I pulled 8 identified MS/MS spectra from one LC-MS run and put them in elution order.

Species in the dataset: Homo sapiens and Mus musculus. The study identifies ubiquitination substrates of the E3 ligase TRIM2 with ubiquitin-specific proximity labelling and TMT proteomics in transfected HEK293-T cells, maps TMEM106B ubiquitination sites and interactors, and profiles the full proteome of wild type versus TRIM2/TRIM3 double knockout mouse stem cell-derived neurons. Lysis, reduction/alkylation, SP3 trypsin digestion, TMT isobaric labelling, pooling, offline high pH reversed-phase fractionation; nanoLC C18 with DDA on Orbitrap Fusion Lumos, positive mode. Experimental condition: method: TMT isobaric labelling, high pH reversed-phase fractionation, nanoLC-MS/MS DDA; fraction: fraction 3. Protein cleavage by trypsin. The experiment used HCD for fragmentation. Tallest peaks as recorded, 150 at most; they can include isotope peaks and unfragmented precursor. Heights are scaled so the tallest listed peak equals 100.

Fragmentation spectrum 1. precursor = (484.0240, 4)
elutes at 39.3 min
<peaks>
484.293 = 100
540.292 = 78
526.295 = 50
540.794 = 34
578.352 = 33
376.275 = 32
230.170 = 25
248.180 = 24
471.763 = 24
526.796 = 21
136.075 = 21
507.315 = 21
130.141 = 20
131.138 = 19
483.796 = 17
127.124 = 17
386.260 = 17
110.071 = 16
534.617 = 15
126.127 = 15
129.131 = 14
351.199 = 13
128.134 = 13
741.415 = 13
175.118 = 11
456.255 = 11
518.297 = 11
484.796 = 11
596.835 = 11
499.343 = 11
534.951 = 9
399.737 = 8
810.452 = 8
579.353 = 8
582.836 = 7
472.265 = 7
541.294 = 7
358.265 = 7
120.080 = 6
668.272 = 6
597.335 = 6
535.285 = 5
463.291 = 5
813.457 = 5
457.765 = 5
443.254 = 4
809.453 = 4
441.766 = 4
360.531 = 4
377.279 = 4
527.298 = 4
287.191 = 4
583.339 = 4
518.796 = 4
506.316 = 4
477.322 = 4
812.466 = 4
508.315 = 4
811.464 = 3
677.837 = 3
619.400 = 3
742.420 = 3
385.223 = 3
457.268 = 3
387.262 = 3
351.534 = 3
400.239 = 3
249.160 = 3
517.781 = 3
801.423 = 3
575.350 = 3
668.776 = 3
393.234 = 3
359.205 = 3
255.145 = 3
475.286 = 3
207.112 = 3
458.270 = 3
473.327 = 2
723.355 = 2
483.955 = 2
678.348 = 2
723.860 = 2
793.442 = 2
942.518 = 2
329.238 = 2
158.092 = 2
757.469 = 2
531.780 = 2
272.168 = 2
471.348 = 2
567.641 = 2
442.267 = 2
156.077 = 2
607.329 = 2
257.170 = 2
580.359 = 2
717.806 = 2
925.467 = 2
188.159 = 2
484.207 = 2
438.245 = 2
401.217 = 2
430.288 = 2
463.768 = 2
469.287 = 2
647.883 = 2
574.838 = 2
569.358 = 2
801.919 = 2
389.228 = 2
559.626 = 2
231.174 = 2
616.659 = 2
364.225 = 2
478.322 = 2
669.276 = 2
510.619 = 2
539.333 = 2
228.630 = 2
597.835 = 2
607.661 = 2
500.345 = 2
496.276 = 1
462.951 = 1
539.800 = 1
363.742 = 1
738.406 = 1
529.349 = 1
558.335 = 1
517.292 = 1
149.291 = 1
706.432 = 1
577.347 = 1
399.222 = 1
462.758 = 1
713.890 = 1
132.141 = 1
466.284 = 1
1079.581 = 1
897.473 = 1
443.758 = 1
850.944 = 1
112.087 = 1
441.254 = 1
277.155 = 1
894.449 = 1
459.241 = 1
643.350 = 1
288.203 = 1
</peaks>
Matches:
1. (tmt)-VTRPDSGHLYAMK(tmt) 99%
Mass error: +0.6 ppm
Peak identities: 110.071: imm. H | 112.087: imm. R-NH3 | 126.127: reporter ion | 127.124: reporter ion | 128.134: reporter ion | 129.131: reporter ion | 130.141: reporter ion | 131.138: reporter ion | 132.141: reporter ion M+1 | 136.075: imm. Y | 230.170: whole tag | 231.174: whole tag M+1 | 249.160: internal LY-CO | 277.155: internal LY | 329.238: b1 | 358.265: y1-H2O | 360.531: b8+++ | 376.275: y1 | 377.279: y1 M+1 | 399.737: b5++ | 400.239: b5++ M+1 | 430.288: b2 | 443.254: b6++ | 443.758: b6++ M+1 | 462.758: b7-H2O++ | 471.763: b7++ | 472.265: b7++ M+1 | 507.315: y2 | 508.315: y2 M+1 | 531.780: b8-NH3++ | 540.292: b8++ | 540.794: b8++ M+1 | 541.294: b8++ M+2 | 569.358: b3-NH3 | 578.352: y3 | 579.353: y3 M+1 | 580.359: y3 M+2 | 596.835: b9++ | 597.335: b9++ M+1 | 597.835: b9++ M+2 | 713.890: b11++ | 741.415: y4 | 742.420: y4 M+1 | 942.518: b7 | 1079.581: b8

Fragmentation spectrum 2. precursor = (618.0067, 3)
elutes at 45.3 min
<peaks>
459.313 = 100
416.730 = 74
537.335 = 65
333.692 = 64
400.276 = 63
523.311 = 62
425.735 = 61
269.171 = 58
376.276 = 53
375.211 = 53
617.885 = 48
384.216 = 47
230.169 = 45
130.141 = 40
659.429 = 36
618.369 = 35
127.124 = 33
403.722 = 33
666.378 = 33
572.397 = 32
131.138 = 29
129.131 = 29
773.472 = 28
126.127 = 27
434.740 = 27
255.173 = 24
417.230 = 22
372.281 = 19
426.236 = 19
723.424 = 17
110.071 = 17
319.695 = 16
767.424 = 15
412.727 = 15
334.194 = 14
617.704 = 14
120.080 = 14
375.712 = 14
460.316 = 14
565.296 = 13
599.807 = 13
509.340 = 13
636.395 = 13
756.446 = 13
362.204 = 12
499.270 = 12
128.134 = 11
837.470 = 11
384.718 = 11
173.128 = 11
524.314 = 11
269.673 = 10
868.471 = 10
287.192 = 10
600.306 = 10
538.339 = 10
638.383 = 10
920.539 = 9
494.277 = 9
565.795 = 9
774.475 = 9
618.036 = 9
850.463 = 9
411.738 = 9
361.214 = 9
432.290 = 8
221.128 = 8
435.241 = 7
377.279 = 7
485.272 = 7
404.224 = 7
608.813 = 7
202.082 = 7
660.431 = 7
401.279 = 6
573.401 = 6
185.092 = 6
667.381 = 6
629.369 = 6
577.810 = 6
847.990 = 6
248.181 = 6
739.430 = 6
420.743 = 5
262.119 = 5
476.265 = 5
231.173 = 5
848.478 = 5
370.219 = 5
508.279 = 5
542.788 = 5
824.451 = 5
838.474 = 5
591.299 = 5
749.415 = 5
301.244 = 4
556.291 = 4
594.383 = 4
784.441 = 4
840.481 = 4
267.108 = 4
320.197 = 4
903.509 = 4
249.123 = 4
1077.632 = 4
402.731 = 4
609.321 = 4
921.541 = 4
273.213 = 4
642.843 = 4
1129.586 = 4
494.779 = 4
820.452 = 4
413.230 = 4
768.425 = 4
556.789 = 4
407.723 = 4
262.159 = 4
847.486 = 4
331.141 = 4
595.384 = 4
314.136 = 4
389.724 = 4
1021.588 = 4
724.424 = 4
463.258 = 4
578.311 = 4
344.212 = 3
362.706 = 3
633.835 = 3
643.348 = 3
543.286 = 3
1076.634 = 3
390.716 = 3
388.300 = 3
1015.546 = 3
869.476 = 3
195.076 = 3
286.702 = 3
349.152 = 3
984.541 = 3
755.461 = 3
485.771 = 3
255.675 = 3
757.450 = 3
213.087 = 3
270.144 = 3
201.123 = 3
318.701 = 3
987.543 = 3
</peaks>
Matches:
1. (tmt)-GIHETTFNSIM(ox)K(tmt) 99%
Mass error: +0.9 ppm
Peak identities: 110.071: imm. H | 120.080: imm. F | 126.127: reporter ion | 127.124: reporter ion | 128.134: reporter ion | 129.131: reporter ion | 130.141: reporter ion | 131.138: reporter ion | 173.128: internal SI-CO | 201.123: internal SI | 202.082: internal NS | 221.128: internal TF-CO | 230.169: whole tag | 231.173: whole tag M+1 | 249.123: internal TF | 262.119: internal FN | 262.159: y2++ | 267.108: internal HE | 269.171: b3++ | 269.673: b3++ M+1 | 286.702: y3-CH4SO++ | 287.192: b1 | 318.701: y3++ | 331.141: internal FNS-H2O | 333.692: b4++ | 334.194: b4++ M+1 | 349.152: internal FNS | 372.281: a2 | 375.211: b5-H2O++ | 375.712: b5-H2O++ M+1 | 376.276: y1 | 377.279: y1 M+1 | 384.216: b5++ | 384.718: b5++ M+1 | 400.276: b2 | 401.279: b2 M+1 | 425.735: b6-H2O++ | 426.236: b6-H2O++ M+1 | 434.740: b6++ | 435.241: b6++ M+1 | 459.313: y2-CH4SO | 460.316: y2-CH4SO M+1 | 499.270: b7-H2O++ | 508.279: b7++ | 509.340: a3 | 523.311: y2 | 524.314: y2 M+1 | 537.335: b3 | 538.339: b3 M+1 | 556.291: b8-H2O++ | 556.789: b8-H2O++ M+1 | 565.296: b8++ | 565.795: b8++ M+1 | 572.397: y3-CH4SO | 573.401: y3-CH4SO M+1 | 599.807: b9-H2O++ | 600.306: b9-H2O++ M+1 | 608.813: b9++ | 636.395: y3 | 638.383: a4 | 659.429: y4-CH4SO | 660.431: y4-CH4SO M+1 | 666.378: b4 | 667.381: b4 M+1 | 723.424: y4 | 724.424: y4 M+1 | 739.430: a5 | 749.415: b5-H2O | 767.424: b5 | 768.425: b5 M+1 | 773.472: y5-CH4SO | 774.475: y5-CH4SO M+1 | 820.452: y5-NH3 | 837.470: y5 | 838.474: y5 M+1 | 840.481: a6 | 850.463: b6-H2O | 868.471: b6 | 869.476: b6 M+1 | 920.539: y6-CH4SO | 921.541: y6-CH4SO M+1 | 984.541: y6 | 987.543: a7 | 1015.546: b7 | 1021.588: y7-CH4SO | 1129.586: b8

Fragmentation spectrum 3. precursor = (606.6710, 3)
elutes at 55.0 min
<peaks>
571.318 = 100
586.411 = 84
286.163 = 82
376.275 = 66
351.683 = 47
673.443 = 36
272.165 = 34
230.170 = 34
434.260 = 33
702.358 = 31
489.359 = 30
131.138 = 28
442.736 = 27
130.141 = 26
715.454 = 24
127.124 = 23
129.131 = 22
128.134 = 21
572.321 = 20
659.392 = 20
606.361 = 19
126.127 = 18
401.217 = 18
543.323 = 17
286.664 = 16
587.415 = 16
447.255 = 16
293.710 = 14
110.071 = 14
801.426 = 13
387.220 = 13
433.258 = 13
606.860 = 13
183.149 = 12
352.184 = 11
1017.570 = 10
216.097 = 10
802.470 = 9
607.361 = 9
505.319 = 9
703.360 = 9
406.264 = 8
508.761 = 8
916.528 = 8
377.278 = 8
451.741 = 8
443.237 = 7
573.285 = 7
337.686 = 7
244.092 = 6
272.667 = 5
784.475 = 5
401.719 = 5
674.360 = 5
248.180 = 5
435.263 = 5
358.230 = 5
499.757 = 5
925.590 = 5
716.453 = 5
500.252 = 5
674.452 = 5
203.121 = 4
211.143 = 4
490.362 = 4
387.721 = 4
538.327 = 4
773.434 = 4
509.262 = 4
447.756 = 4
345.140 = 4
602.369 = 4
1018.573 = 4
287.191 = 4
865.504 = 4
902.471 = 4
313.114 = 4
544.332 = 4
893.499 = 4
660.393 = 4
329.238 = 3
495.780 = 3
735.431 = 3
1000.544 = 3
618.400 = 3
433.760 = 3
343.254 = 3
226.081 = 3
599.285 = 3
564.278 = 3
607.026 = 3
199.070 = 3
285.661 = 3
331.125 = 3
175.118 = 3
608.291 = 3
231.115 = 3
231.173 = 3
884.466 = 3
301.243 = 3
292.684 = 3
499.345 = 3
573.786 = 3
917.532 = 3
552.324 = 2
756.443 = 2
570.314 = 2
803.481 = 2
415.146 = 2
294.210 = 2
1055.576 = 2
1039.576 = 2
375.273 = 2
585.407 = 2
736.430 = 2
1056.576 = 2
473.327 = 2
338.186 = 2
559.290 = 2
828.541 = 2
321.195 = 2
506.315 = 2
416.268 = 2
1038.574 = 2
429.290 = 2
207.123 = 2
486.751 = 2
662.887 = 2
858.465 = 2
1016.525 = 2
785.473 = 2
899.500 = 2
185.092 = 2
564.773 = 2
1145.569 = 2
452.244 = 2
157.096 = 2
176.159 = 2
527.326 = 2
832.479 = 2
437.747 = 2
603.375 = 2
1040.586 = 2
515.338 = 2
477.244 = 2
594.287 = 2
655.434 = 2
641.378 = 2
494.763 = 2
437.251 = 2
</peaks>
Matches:
1. (tmt)-GFHMVTNESPLK(tmt) 99%
Mass error: +0.0 ppm
Peak identities: 110.071: imm. H | 126.127: reporter ion | 127.124: reporter ion | 128.134: reporter ion | 129.131: reporter ion | 130.141: reporter ion | 131.138: reporter ion | 157.096: internal SP-CO | 183.149: internal PL-CO | 185.092: internal SP | 203.121: internal MV-CO | 211.143: internal PL | 216.097: internal TN | 226.081: internal NE-H2O | 230.170: whole tag | 231.115: internal MV | 231.173: whole tag M+1 | 244.092: internal NE | 286.163: b3++ | 286.664: b3++ M+1 | 287.191: b1 | 293.710: y3++ | 294.210: y3++ M+1 | 313.114: internal NES-H2O | 331.125: internal NES | 345.140: internal TNE | 351.683: b4++ | 352.184: b4++ M+1 | 376.275: y1 | 377.278: y1 M+1 | 401.217: b5++ | 401.719: b5++ M+1 | 406.264: a2 | 434.260: b2 | 435.263: b2 M+1 | 442.736: b6-H2O++ | 443.237: b6-H2O++ M+1 | 451.741: b6++ | 452.244: b6++ M+1 | 489.359: y2 | 490.362: y2 M+1 | 499.757: b7-H2O++ | 500.252: b7-NH3++ | 508.761: b7++ | 509.262: b7++ M+1 | 543.323: a3 | 564.278: b8-H2O++ | 571.318: b3 | 572.321: b3 M+1 | 573.285: b8++ | 573.786: b8++ M+1 | 586.411: y3 | 587.415: y3 M+1 | 608.291: b9-NH3++ | 655.434: y4-H2O | 673.443: y4 | 674.360: a4 | 674.452: y4 M+1 | 702.358: b4 | 703.360: b4 M+1 | 773.434: a5 | 784.475: y5-H2O | 785.473: y5-H2O M+1 | 801.426: b5 | 884.466: b6-H2O | 899.500: y6-NH3 | 902.471: b6 | 916.528: y6 | 917.532: y6 M+1 | 1000.544: y7-NH3 | 1016.525: b7 | 1017.570: y7 | 1018.573: y7 M+1 | 1145.569: b8

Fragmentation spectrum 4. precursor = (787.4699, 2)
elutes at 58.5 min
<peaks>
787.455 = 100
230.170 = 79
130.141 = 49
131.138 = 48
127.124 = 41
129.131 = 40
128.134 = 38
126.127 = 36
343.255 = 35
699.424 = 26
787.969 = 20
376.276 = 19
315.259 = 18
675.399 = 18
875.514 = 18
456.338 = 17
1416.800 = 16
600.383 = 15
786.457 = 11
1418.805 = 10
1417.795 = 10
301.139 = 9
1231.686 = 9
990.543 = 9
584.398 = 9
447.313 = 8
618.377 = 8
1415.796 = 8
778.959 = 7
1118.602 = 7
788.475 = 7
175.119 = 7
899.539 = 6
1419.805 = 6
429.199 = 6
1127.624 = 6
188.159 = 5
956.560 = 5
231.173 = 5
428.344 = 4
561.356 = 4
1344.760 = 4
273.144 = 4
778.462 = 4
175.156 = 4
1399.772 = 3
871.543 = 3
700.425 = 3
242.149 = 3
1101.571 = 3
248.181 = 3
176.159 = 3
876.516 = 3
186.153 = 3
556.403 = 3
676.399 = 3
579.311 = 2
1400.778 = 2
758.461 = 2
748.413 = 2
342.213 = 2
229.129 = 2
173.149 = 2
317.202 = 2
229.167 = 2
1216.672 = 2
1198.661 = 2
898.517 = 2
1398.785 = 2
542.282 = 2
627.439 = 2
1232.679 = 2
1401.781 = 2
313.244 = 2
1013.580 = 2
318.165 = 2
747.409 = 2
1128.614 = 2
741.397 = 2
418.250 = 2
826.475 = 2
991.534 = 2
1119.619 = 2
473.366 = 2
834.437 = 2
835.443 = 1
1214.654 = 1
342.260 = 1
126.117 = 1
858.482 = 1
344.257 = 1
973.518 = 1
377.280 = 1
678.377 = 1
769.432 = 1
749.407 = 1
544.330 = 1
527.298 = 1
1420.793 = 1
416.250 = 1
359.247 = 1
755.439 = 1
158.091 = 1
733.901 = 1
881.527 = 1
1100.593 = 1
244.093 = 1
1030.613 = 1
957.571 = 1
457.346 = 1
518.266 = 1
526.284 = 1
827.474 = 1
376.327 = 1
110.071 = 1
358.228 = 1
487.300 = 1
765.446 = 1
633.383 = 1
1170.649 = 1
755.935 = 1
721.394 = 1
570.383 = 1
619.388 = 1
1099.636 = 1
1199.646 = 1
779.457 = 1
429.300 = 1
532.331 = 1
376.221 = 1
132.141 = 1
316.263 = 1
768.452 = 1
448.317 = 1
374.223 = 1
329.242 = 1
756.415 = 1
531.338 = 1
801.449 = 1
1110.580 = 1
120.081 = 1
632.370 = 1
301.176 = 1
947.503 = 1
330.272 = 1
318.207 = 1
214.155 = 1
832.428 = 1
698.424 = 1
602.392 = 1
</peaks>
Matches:
1. (tmt)-LLQDSLGGNAK(tmt) 99%
Mass error: +0.7 ppm
Peak identities: 126.117: reporter ion | 126.127: reporter ion | 127.124: reporter ion | 128.134: reporter ion | 129.131: reporter ion | 130.141: reporter ion | 131.138: reporter ion | 132.141: reporter ion M+1 | 214.155: internal LQ-CO | 230.170: whole tag | 231.173: whole tag M+1 | 242.149: internal LQ | 244.093: internal QD | 315.259: a1 | 316.263: a1 M+1 | 343.255: b1 | 344.257: b1 M+1 | 359.247: y1-NH3 | 376.276: y1 | 377.280: y1 M+1 | 428.344: a2 | 429.300: y2-H2O | 447.313: y2 | 448.317: y2 M+1 | 456.338: b2 | 457.346: b2 M+1 | 544.330: y3-NH3 | 556.403: a3 | 561.356: y3 | 584.398: b3 | 618.377: y4 | 675.399: y5 | 676.399: y5 M+1 | 699.424: b4 | 700.425: b4 M+1 | 768.452: b5-H2O | 769.432: b5-NH3 | 778.462: p-H2O++ | 778.959: p-NH3++ | 779.457: p-NH3++ M+1 | 858.482: y7-NH3 | 871.543: a6 | 875.514: y7 | 876.516: y7 M+1 | 881.527: b6-H2O | 899.539: b6 | 956.560: b7 | 957.571: b7 M+1 | 973.518: y8-NH3 | 990.543: y8 | 1013.580: b8 | 1099.636: a9 | 1100.593: y9-H2O | 1101.571: y9-NH3 | 1118.602: y9 | 1127.624: b9 | 1198.661: b10 | 1214.654: y10-NH3 | 1231.686: y10 | 1232.679: y10 M+1

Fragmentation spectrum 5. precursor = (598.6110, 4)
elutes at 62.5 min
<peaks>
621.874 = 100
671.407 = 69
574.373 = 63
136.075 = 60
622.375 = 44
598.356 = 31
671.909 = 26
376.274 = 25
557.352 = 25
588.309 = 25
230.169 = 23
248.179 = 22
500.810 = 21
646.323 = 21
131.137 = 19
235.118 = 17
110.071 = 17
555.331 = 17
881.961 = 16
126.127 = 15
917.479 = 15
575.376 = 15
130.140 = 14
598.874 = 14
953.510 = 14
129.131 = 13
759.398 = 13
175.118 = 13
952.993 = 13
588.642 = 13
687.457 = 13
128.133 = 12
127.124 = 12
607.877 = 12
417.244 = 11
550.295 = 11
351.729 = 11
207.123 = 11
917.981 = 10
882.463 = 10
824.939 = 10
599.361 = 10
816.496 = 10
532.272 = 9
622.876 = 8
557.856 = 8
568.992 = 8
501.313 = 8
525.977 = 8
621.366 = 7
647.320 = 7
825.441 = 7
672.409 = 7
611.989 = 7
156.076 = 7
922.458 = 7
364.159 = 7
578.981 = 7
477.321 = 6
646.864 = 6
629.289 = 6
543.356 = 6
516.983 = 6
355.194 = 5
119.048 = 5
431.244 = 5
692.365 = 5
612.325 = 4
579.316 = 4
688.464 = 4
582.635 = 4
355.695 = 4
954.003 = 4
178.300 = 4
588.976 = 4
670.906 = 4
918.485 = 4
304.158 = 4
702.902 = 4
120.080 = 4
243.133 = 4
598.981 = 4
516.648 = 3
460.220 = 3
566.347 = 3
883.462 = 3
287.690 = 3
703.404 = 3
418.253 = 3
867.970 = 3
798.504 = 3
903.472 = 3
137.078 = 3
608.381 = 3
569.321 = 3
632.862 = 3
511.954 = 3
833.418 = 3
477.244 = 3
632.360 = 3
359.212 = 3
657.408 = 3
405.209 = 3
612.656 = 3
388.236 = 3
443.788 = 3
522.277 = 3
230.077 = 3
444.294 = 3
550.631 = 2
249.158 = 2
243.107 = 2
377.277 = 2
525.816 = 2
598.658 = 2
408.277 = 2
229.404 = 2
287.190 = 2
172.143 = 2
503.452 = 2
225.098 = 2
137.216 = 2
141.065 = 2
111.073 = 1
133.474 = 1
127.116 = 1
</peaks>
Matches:
1. (tmt)-K(tmt)DLANLEVPHELPTK(tmt) 99%
Mass error: +0.3 ppm
Peak identities: 110.071: imm. H | 111.073: imm. H M+1 | 126.127: reporter ion | 127.124: reporter ion | 128.133: reporter ion | 129.131: reporter ion | 130.140: reporter ion | 131.137: reporter ion | 207.123: internal PH-CO | 230.169: whole tag | 235.118: internal PH | 243.133: internal LE | 287.690: y3++ | 351.729: b2++ | 364.159: internal PHE | 376.274: y1 | 377.277: y1 M+1 | 443.788: b4++ | 477.244: internal PHEL | 477.321: y2 | 500.810: b5++ | 501.313: b5++ M+1 | 525.977: b10+++ | 557.352: b6++ | 557.856: b6++ M+1 | 568.992: b11+++ | 569.321: b11+++ M+1 | 574.373: y3 | 575.376: y3 M+1 | 621.874: b7++ | 622.375: b7++ M+1 | 622.876: b7++ M+2 | 671.407: b8++ | 671.909: b8++ M+1 | 672.409: b8++ M+2 | 687.457: y4 | 688.464: y4 M+1 | 798.504: b3-NH3 | 816.496: y5

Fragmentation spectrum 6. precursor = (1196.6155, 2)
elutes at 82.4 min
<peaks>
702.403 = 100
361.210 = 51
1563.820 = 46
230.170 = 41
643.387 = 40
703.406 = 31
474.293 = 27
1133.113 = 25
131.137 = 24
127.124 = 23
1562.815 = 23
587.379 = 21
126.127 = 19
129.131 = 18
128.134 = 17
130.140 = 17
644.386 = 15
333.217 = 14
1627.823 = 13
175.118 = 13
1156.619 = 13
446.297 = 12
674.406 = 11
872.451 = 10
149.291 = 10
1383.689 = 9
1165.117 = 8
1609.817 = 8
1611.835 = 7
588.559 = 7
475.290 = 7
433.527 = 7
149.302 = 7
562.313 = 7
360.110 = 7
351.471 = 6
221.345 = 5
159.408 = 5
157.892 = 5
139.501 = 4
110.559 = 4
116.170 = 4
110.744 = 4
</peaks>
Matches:
1. (tmt)-MLLDPM(ox)GGIVM(ox)TNDGNAILR 90%
Mass error: +0.1 ppm
Peak identities: 126.127: reporter ion | 127.124: reporter ion | 128.134: reporter ion | 129.131: reporter ion | 130.140: reporter ion | 131.137: reporter ion | 175.118: y1 | 230.170: whole tag | 333.217: a1 | 361.210: b1 | 446.297: a2 | 474.293: b2 | 587.379: b3 | 643.387: y6 | 644.386: y6 M+1 | 674.406: a4 | 702.403: b4 | 703.406: b4 M+1 | 872.451: y8

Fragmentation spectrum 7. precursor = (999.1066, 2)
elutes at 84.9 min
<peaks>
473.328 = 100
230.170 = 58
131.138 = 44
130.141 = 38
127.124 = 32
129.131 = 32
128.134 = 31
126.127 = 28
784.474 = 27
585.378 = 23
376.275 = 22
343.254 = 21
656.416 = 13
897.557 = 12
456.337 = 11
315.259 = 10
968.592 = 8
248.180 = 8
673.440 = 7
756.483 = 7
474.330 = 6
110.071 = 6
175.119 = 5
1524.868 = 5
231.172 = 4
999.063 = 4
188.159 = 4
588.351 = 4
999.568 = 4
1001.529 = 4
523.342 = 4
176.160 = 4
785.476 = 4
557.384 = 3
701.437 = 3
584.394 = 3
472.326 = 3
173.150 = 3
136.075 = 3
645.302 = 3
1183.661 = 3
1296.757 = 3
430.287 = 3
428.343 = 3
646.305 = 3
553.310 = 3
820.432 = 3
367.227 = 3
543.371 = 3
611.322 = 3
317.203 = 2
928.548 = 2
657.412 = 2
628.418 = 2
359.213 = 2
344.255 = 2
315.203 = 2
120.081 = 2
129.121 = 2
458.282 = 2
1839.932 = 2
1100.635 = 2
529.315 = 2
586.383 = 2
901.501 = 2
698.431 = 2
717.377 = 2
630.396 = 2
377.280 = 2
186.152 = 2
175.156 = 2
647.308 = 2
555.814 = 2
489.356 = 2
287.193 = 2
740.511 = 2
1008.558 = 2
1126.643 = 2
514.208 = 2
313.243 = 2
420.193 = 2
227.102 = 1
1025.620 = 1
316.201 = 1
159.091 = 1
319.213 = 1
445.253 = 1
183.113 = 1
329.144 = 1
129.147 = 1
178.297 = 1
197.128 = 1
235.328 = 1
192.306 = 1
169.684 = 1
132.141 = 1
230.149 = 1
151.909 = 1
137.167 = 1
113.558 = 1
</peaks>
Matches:
1. (tmt)-LLEAQIATGGIIDPK(tmt) 99%
Mass error: +0.6 ppm
Peak identities: 126.127: reporter ion | 127.124: reporter ion | 128.134: reporter ion | 129.131: reporter ion | 130.141: reporter ion | 131.138: reporter ion | 132.141: reporter ion M+1 | 230.170: whole tag | 231.172: whole tag M+1 | 315.259: a1 | 329.144: internal EAQ | 343.254: b1 | 344.255: b1 M+1 | 376.275: y1 | 377.280: y1 M+1 | 428.343: a2 | 456.337: b2 | 473.328: y2 | 474.330: y2 M+1 | 557.384: a3 | 585.378: b3 | 586.383: b3 M+1 | 588.351: y3 | 628.418: a4 | 656.416: b4 | 701.437: y4 | 756.483: a5 | 784.474: b5 | 785.476: b5 M+1 | 897.557: b6 | 928.548: y7 | 968.592: b7 | 1100.635: y9 | 1296.757: b11 | 1524.868: b13

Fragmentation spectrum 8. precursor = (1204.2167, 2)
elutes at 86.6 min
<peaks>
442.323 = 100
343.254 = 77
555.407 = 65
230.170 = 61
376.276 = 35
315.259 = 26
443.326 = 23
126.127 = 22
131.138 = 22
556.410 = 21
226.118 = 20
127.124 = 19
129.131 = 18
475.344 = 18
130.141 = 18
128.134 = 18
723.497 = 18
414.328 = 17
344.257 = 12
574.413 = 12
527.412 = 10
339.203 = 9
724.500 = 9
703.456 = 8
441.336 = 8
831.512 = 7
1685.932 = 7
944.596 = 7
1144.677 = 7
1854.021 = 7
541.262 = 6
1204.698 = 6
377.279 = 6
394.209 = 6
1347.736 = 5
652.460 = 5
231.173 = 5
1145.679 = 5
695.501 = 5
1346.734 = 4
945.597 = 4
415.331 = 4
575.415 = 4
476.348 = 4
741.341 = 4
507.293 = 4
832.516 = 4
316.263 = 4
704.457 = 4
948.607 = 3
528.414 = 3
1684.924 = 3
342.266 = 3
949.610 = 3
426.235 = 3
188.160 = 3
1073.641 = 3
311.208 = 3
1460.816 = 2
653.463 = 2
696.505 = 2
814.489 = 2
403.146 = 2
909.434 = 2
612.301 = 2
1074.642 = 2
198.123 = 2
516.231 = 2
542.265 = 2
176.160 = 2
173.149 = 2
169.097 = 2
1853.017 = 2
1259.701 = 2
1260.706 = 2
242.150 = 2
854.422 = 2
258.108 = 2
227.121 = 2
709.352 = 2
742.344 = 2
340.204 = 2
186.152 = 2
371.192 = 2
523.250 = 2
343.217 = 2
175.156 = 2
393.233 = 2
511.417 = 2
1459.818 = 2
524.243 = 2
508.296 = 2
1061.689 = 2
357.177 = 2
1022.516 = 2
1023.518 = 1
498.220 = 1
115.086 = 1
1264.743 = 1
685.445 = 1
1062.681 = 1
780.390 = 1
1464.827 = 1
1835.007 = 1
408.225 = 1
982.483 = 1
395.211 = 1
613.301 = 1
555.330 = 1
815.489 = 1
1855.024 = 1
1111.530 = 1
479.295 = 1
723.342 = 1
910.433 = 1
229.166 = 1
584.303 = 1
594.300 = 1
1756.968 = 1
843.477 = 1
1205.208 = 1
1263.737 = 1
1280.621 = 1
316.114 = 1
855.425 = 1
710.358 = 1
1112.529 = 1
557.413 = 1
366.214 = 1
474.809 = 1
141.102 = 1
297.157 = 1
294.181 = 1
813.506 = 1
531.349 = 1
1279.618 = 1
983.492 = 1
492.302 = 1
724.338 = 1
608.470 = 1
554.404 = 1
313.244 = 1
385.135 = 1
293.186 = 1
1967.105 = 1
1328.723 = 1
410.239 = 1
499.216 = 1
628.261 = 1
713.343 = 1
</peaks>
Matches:
1. (tmt)-LVLPAPQISDAELQEVVK(tmt) 99%
Mass error: +2.0 ppm
Peak identities: 126.127: reporter ion | 127.124: reporter ion | 128.134: reporter ion | 129.131: reporter ion | 130.141: reporter ion | 131.138: reporter ion | 141.102: internal PA-CO | 169.097: internal PA | 198.123: internal PQ-CO | 226.118: internal PQ | 227.121: internal PQ M+1 | 230.170: whole tag | 231.173: whole tag M+1 | 242.150: internal QI | 258.108: internal QE | 297.157: internal APQ | 315.259: a1 | 316.114: internal DAE | 316.263: a1 M+1 | 339.203: internal PQI | 340.204: internal PQI M+1 | 343.254: b1 | 344.257: b1 M+1 | 357.177: internal QEV | 371.192: internal ELQ | 376.276: y1 | 377.279: y1 M+1 | 394.209: internal PAPQ | 395.211: internal PAPQ M+1 | 403.146: internal SDAE | 410.239: internal APQI | 414.328: a2 | 415.331: a2 M+1 | 426.235: internal PQIS | 442.323: b2 | 443.326: b2 M+1 | 475.344: y2 | 476.348: y2 M+1 | 507.293: internal PAPQI | 508.296: internal PAPQI M+1 | 527.412: a3 | 528.414: a3 M+1 | 541.262: internal PQISD | 542.265: internal PQISD M+1 | 555.407: b3 | 556.410: b3 M+1 | 557.413: b3 M+2 | 574.413: y3 | 575.415: y3 M+1 | 612.301: internal PQISDA | 613.301: internal PQISDA M+1 | 652.460: b4 | 653.463: b4 M+1 | 685.445: y4-H2O | 695.501: a5 | 696.505: a5 M+1 | 703.456: y4 | 704.457: y4 M+1 | 723.497: b5 | 724.500: b5 M+1 | 813.506: y5-H2O | 814.489: y5-NH3 | 815.489: y5-NH3 M+1 | 831.512: y5 | 832.516: y5 M+1 | 944.596: y6 | 945.597: y6 M+1 | 948.607: b7 | 949.610: b7 M+1 | 1061.689: b8 | 1073.641: y7 | 1074.642: y7 M+1 | 1144.677: y8 | 1145.679: y8 M+1 | 1259.701: y9 | 1260.706: y9 M+1 | 1328.723: y10-H2O | 1346.734: y10 | 1347.736: y10 M+1 | 1459.818: y11 | 1460.816: y11 M+1 | 1684.924: y13 | 1835.007: y15-H2O | 1853.017: y15